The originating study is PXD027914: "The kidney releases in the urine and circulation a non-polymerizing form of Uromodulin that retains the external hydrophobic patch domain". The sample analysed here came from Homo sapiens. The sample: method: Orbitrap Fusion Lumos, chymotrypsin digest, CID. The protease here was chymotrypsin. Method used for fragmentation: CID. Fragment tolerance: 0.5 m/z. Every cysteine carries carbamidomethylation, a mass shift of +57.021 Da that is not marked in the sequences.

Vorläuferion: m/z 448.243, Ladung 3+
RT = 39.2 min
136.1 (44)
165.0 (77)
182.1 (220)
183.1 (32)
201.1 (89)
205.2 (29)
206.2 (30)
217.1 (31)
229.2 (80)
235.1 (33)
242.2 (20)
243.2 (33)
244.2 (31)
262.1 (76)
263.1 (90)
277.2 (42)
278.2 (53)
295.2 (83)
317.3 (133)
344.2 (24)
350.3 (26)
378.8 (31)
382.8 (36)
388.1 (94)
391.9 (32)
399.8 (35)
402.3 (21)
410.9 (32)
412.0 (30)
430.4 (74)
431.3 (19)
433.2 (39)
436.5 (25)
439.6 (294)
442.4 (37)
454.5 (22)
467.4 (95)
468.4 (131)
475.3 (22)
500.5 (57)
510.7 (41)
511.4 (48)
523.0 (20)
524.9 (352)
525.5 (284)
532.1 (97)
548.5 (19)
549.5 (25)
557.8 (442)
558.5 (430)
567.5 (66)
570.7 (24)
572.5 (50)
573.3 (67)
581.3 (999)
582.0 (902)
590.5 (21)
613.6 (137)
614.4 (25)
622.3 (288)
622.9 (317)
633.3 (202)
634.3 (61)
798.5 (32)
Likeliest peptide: VEDGHQRIILY
Assignment confidence: firm, 99%
Other contenders: none
Molecular formula: C60H95N17O18 | Explained intensity: 41% | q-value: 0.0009 | Protein's organism: Homo sapiens | Peptide ends: one end was not made by the enzyme | Residues the ladder does not order: G4-I8
Ion assignments: Y immonium (136.1), y1 (182.1), a2 or b4^2 (201.1), b2 (229.2), y2 (295.2), b3 (344.2), b10^3 (388.1), b8^2 (468.4), y8^2 (500.5), b9^2 (524.9), y9^2 (557.8), b10^2 (581.3), y10-18^2 (613.6), y10^2 (622.3)